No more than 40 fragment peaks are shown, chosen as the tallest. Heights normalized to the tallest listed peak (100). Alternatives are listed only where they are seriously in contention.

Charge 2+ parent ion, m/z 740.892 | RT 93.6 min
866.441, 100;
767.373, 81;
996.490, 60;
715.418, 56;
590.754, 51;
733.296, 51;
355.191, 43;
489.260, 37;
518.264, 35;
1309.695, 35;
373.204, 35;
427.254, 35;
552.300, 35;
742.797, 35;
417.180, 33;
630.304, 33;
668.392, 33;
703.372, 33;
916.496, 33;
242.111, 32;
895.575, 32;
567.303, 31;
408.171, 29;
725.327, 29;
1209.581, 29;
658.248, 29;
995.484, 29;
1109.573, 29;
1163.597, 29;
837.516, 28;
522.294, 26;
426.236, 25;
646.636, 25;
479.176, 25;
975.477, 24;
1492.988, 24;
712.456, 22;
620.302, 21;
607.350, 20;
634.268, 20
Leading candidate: ATSLLEVFMGIDGK
Assignment confidence: 90%
Modifications: none | Theoretical neutral mass: 1479.7643 Da | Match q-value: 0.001 | Source protein: Zona pellucida protein AX 1 (LOC109113634, A0A8C2CWQ3) | Order not shown by the fragments: A1-L4, G10-K14
Explained peaks: 489.260 y5, 620.302 y6, 767.373 y7, 866.441 y8, 995.484 y9, 373.204 b4, 242.111 b3-H2O, 355.191 b4-H2O, 417.180 int MGID

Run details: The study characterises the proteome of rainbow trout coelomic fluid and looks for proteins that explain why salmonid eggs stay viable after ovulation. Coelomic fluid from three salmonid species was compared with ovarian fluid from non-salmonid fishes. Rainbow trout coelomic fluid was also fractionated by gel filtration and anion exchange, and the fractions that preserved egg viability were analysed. Digested with trypsin. Note that the instrument was timsTOF Pro.